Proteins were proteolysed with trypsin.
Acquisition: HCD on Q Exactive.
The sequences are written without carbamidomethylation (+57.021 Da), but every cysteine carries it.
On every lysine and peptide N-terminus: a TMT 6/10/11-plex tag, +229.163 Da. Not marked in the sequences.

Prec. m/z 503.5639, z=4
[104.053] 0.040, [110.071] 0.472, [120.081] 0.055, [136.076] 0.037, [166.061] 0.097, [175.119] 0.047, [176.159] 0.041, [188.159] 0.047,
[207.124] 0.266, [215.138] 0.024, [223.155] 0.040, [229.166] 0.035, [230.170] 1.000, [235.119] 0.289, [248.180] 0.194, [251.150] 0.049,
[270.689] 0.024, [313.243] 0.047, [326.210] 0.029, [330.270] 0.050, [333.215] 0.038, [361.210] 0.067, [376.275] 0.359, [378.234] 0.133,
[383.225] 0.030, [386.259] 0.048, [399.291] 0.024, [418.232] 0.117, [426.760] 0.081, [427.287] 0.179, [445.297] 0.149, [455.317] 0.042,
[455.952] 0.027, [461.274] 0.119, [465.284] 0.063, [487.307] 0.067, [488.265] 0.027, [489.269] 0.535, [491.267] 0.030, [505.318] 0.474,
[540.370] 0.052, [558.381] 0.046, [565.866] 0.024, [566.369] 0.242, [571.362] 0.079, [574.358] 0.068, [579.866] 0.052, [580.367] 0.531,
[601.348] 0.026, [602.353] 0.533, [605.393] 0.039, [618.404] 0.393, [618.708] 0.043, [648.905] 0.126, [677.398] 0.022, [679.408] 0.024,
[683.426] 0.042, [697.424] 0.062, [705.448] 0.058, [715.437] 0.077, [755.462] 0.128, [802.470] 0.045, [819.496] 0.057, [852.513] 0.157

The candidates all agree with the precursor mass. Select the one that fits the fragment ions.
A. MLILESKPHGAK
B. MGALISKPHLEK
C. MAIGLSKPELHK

Best fit: B
Matching the b and y ions to the spectrum gives 2 for A, 19 for B and 13 for C.

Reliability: very high, 99%
Assigned peaks: immonium M = 104.053; immonium H = 110.071; internal PH-CO = 207.124; internal HL-CO = 223.155; intact tag = 230.170; internal PH = 235.119; internal HL = 251.150; a1 = 333.215; b1 = 361.210; y1 = 376.275; y4++ = 378.234; b2 = 418.232; y5++ = 426.760; internal SK-H2O = 427.287; internal SK = 445.297; internal KP = 455.317; a3 = 461.274; b9+++ = 465.284; y2-H2O = 487.307; b3 = 489.269; y2 = 505.318; internal ISK-H2O = 540.370; internal ISK = 558.381; b7-H2O++ = 571.362; a4 = 574.358; b7++ = 580.367; b4 = 602.353; y6++ = 605.393; y3 = 618.404; y7++ = 648.905; internal SKPH = 679.408; b9++ = 697.424; y8++ = 705.448; b5 = 715.437; y4 = 755.462; b6 = 802.470; y5 = 852.513